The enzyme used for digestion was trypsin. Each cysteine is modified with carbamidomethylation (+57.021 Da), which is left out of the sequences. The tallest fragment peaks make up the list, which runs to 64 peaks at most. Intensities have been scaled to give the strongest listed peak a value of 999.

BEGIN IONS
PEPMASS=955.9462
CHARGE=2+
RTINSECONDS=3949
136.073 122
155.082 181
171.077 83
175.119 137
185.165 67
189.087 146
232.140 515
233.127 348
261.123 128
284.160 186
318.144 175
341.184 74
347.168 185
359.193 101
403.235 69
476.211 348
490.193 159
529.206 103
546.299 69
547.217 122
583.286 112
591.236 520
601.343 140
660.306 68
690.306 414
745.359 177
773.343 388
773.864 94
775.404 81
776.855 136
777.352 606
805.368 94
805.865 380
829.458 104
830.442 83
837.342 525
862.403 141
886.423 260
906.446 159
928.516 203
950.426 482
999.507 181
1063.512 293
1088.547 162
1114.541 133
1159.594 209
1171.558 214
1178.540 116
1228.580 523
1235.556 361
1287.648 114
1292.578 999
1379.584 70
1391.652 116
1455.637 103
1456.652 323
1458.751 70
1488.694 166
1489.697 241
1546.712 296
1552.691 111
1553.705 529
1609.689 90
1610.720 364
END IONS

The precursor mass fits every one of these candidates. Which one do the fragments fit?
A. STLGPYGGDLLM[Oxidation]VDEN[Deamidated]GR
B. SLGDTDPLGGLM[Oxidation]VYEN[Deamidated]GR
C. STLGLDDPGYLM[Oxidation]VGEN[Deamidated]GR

Which one? A, STLGPYGGDLLM[Oxidation]VDEN[Deamidated]GR.

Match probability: 98%
Assigned peaks: [(1292.578, "y12"), (837.342, "y7"), (1228.580, "y12-CH4SO"), (591.236, "y5"), (232.140, "y2"), (950.426, "y8"), (690.306, "y6"), (773.343, "y7-CH4SO"), (1235.556, "y11"), (233.127, "int(PY-CO)"), (476.211, "y4"), (1546.712, "b15-H2O"), (1063.512, "y9"), (886.423, "y8-CH4SO"), (1489.697, "y14-CH4SO iso1"), (1171.558, "y11-CH4SO"), (284.160, "b3-H2O"), (347.168, "y3"), (999.507, "y9-CH4SO"), (155.082, "int(GP)"), (318.144, "int(GPY)"), (1488.694, "y14-CH4SO"), (490.193, "int(PYGGD)"), (189.087, "b2"), (175.119, "y1"), (776.855, "y14 2+"), (1114.541, "y10-CH4SO"), (261.123, "int(PY)"), (136.073, "imm. Y"), (1178.540, "y10"), (1391.652, "y13-CH4SO"), (1552.691, "y14"), (1455.637, "y13"), (359.193, "b4"), (805.368, "y15 2+"), (171.077, "b2-H2O"), (341.184, "b4-H2O")]